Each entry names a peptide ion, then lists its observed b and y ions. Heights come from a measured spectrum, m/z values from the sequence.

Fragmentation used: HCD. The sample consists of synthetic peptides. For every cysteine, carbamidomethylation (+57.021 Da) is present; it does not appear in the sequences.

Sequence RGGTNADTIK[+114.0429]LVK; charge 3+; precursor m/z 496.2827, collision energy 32
mz[147.113]=27 = y1
mz[214.130]=1 = b2
mz[243.625]=2 = b5++
mz[246.181]=16 = y2
mz[271.151]=5 = b3
mz[279.143]=6 = b6++
mz[336.657]=2 = b7++
mz[357.747]=3 = y5++
mz[359.265]=17 = y3
mz[372.199]=20 = b4
mz[387.180]=7 = b8++
mz[408.271]=3 = y6++
mz[486.242]=100 = b5
mz[557.279]=33 = b6
mz[564.791]=2 = b10++
mz[601.403]=63 = y4
mz[672.306]=53 = b7
mz[714.487]=26 = y5
mz[773.354]=26 = b8
mz[815.535]=29 = y6
mz[886.438]=16 = b9
mz[930.562]=20 = y7
mz[1001.599]=2 = y8
mz[1128.576]=1 = b10

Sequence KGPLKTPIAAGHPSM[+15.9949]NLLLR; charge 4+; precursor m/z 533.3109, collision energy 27
mz[175.119]=7 = y1
mz[186.124]=3 = b2
mz[288.203]=7 = y2
mz[313.205]=17 = b6++
mz[361.732]=10 = b7++
mz[396.261]=14 = b4
mz[401.287]=10 = y3
mz[418.274]=24 = b8++
mz[452.598]=3 = b14+++
mz[480.271]=69 = y8++
mz[502.613]=79 = y14+++
mz[517.821]=17 = b11++
mz[524.355]=31 = b5
mz[536.296]=14 = y15+++
mz[539.624]=7 = b16+++
mz[548.800]=7 = y9++
mz[577.311]=7 = y10++
mz[586.351]=31 = b12++
mz[612.830]=24 = y11++
mz[625.403]=14 = b6
mz[628.414]=3 = y5
mz[648.348]=100 = y12++
mz[649.040]=10 = y18+++
mz[668.047]=45 = y19+++
mz[704.890]=21 = y13++
mz[753.417]=45 = y14++
mz[775.449]=3 = y6
mz[803.940]=3 = y15++
mz[808.932]=7 = b16++
mz[959.534]=17 = y8

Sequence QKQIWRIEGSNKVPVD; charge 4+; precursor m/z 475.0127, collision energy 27
mz[134.045]=100 = y1
mz[233.113]=4 = y2
mz[330.166]=20 = y3
mz[385.219]=4 = b3
mz[429.234]=9 = y4
mz[490.272]=5 = b12+++
mz[523.295]=53 = b13+++
mz[555.646]=42 = b14+++
mz[557.329]=5 = y5
mz[570.320]=9 = b9++
mz[588.669]=24 = b15+++
mz[607.330]=3 = y11++
mz[613.836]=5 = b10++
mz[670.857]=13 = b11++
mz[671.372]=15 = y6
mz[700.370]=5 = y12++
mz[734.905]=23 = b12++
mz[784.439]=20 = b13++

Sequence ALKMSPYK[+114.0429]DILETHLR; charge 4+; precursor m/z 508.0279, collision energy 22
mz[175.119]=3 = y1
mz[185.128]=19 = b2
mz[213.135]=5 = y3++
mz[263.658]=24 = y4++
mz[288.203]=5 = y2
mz[328.180]=4 = y5++
mz[384.722]=13 = y6++
mz[396.210]=5 = b7++
mz[413.567]=27 = y9+++
mz[425.262]=6 = y3
mz[441.264]=13 = y7++
mz[444.264]=6 = b4
mz[467.921]=4 = y10+++
mz[498.777]=82 = y8++
mz[500.272]=51 = y11+++
mz[517.279]=29 = b8++
mz[526.310]=15 = y4
mz[529.283]=12 = y12+++
mz[531.296]=26 = b5
mz[572.963]=17 = y13+++
mz[574.792]=10 = b9++
mz[615.661]=100 = y14+++
mz[619.846]=44 = y9++
mz[628.349]=10 = b6
mz[631.334]=47 = b10++
mz[653.356]=23 = y15+++
mz[655.352]=26 = y5
mz[687.876]=6 = b11++
mz[701.378]=11 = y10++
mz[749.904]=10 = y11++
mz[752.397]=9 = b12++
mz[768.436]=12 = y6
mz[791.412]=10 = b7
mz[793.420]=8 = y12++

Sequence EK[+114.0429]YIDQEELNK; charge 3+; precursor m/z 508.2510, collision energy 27
mz[147.113]=23 = y1
mz[261.156]=40 = y2
mz[372.188]=32 = b2
mz[374.240]=40 = y3
mz[380.695]=8 = y6++
mz[382.185]=4 = b5++
mz[438.209]=6 = y7++
mz[503.282]=61 = y4
mz[535.251]=29 = b3
mz[632.325]=100 = y5
mz[648.335]=15 = b4
mz[760.384]=27 = y6
mz[763.362]=22 = b5
mz[875.411]=33 = y7
mz[891.421]=11 = b6
mz[988.495]=5 = y8
mz[1020.463]=4 = b7

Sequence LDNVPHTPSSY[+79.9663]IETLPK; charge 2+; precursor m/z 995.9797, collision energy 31
mz[147.113]=9 = y1
mz[229.118]=10 = b2
mz[244.166]=100 = y2
mz[343.161]=30 = b3
mz[357.250]=9 = y3
mz[442.230]=7 = b4
mz[458.297]=9 = y4
mz[539.282]=2 = b5
mz[587.340]=3 = y5
mz[646.271]=5 = b11++
mz[676.341]=6 = b6
mz[726.842]=5 = y12++
mz[775.369]=37 = y13++
mz[777.389]=19 = b7
mz[881.924]=6 = y15++
mz[1214.570]=37 = y10
mz[1291.535]=3 = b11
mz[1315.618]=13 = y11
mz[1404.620]=3 = b12
mz[1533.662]=2 = b13
mz[1549.730]=13 = y13
mz[1747.794]=3 = b15

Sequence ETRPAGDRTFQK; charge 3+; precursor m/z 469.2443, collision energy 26
mz[147.113]=18 = y1
mz[340.198]=9 = y5++
mz[426.222]=64 = y7++
mz[510.267]=9 = y9++
mz[566.281]=36 = b10++
mz[630.310]=100 = b11++

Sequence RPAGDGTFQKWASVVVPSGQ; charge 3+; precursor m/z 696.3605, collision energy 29
mz[147.076]=9 = y1
mz[204.098]=12 = y2
mz[254.161]=2 = b2
mz[291.130]=9 = y3
mz[325.198]=1 = b3
mz[388.183]=100 = y4
mz[487.251]=11 = y5
mz[497.247]=4 = b5
mz[579.319]=3 = y11++
mz[622.812]=4 = b11++
mz[655.316]=3 = b7
mz[658.331]=9 = b12++
mz[701.847]=3 = b13++
mz[751.381]=14 = b14++
mz[800.915]=20 = b15++
mz[802.384]=5 = b8
mz[850.449]=19 = b16++
mz[930.443]=13 = b9
mz[1058.538]=4 = b10
mz[1157.631]=2 = y11
mz[1244.617]=2 = b11
mz[1315.654]=3 = b12

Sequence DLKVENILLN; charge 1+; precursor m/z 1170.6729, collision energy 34
mz[133.061]=2 = y1
mz[229.118]=19 = b2
mz[246.145]=8 = y2
mz[357.213]=48 = b3
mz[456.282]=100 = b4
mz[472.313]=2 = y4
mz[585.324]=98 = b5
mz[699.367]=51 = b6
mz[812.451]=87 = b7
mz[925.535]=57 = b8
mz[942.562]=4 = y8
mz[1038.619]=23 = b9
mz[1055.646]=3 = y9

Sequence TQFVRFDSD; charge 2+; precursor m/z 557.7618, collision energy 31
mz[134.045]=5 = y1
mz[221.077]=8 = y2
mz[230.114]=44 = b2
mz[377.182]=5 = b3
mz[632.352]=3 = b5
mz[639.273]=13 = y5
mz[738.342]=22 = y6
mz[885.410]=100 = y7
mz[894.447]=6 = b7
mz[981.479]=1 = b8
mz[1013.469]=3 = y8